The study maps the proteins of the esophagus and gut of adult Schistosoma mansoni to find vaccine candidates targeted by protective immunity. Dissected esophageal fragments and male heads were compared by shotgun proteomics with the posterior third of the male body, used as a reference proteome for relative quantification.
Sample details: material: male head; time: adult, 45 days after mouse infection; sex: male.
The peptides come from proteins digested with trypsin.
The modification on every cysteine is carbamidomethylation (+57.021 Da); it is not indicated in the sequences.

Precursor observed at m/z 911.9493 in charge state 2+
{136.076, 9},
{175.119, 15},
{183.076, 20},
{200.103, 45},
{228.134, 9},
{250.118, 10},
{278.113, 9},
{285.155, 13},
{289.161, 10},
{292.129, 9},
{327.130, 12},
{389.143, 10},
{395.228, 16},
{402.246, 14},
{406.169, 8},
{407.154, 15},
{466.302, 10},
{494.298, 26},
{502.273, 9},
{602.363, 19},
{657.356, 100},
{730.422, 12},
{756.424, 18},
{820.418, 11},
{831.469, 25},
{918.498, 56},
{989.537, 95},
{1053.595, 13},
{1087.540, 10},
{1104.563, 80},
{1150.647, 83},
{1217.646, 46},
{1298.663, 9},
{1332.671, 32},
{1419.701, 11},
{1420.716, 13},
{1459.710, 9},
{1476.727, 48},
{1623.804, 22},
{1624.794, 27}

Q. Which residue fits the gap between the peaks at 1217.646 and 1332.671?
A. The gap is 115.025, which matches aspartate (D), residue mass 115.027.

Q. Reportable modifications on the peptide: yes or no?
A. None.

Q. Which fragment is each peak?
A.
175.119 → y1
183.076 → b2-NH3
200.103 → b2
228.134 → int(LN)
289.161 → y2
292.129 → int(FGS)
402.246 → y3
407.154 → int(FGSD)
602.363 → y5
730.422 → y6
831.469 → y7
918.498 → y8
989.537 → y9
1087.540 → y10-NH3
1104.563 → y10
1217.646 → y11
1332.671 → y12
1419.701 → y13
1420.716 → y13 13C
1459.710 → y14-NH3
1476.727 → y14
1623.804 → y15
1624.794 → y15 13C

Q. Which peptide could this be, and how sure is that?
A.
  AQFGSDLDASTQSLLNR (99%)